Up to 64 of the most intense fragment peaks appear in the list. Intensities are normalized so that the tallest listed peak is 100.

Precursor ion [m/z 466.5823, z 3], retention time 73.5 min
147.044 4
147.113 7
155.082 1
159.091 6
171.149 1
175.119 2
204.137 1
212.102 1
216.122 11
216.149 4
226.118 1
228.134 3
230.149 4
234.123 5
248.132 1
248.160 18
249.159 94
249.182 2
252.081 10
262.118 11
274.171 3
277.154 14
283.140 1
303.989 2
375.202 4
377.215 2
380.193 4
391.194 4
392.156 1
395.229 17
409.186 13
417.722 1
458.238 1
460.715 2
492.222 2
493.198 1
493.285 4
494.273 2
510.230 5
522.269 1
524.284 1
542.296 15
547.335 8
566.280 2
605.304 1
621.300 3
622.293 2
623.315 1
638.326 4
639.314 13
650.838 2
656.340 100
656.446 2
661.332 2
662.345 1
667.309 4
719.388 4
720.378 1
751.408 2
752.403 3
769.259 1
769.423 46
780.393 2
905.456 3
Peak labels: b2 at 155.082, immonium W at 159.091, y1 at 175.119, b3 at 212.102, y4^2 at 274.171, b5 at 380.193, b6 at 493.285, y4 at 547.335, y12^2 at 650.838, y6 at 719.388, y7 at 905.456
Sequence: PGGPALWGDPFKR
P(correct): 80%
Neutral mass: 1396.725 Da

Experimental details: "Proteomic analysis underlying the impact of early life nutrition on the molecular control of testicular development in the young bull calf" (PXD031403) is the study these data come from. The sample derives from Bos taurus. Sample conditions: material: testes parenchyma. Protease used: trypsin. MS2 spectra: HCD, acquired on Q Exactive.